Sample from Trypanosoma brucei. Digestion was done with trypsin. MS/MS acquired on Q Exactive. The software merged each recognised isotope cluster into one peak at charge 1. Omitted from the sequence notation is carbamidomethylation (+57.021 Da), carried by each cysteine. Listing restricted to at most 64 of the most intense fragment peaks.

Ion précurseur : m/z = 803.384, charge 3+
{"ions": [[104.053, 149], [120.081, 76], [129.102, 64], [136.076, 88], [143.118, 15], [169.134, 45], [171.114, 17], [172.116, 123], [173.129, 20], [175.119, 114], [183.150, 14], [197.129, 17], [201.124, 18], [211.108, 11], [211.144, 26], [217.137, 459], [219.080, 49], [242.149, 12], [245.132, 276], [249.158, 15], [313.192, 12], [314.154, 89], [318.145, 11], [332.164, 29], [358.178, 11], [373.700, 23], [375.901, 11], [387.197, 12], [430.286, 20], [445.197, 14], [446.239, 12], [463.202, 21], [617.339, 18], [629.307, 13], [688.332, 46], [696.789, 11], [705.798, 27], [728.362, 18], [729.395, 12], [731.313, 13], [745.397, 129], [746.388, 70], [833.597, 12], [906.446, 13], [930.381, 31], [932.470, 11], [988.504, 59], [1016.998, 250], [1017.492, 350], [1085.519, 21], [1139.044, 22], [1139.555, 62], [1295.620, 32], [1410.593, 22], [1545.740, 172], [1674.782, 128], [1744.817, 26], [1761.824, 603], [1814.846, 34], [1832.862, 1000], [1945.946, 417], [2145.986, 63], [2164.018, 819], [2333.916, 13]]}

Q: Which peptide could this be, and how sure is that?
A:
1. MLMSLASETENVELDEGEVRR (prob. 0.99)

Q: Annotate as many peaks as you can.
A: 104.053 immonium M | 173.129 internal-SL-CO | 175.119 y1 | 201.124 internal-SL | 217.137 a2 | 219.080 internal-MS | 245.132 b2 | 314.154 internal-LMS-H2O | 332.164 internal-LMS | 430.286 y3 | 445.197 b4-H2O | 463.202 b4 | 629.307 b6-H2O | 728.362 y6-NH3 | 745.397 y6 | 1016.998 y18^2+ | 1017.492 y18^2+ isotope | 1085.519 y9-NH3 | 1139.044 y20^2+ | 1545.740 y13 | 1674.782 y14 | 1744.817 y15-NH3 | 1761.824 y15 | 1814.846 y16-H2O | 1832.862 y16 | 1945.946 y17 | 2145.986 y19-H2O | 2164.018 y19

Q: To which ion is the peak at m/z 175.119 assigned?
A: The m/z 175.119 peak is y1, meaning the last residue (R), charge 1+.

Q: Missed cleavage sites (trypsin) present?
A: 1 skipped, after R20.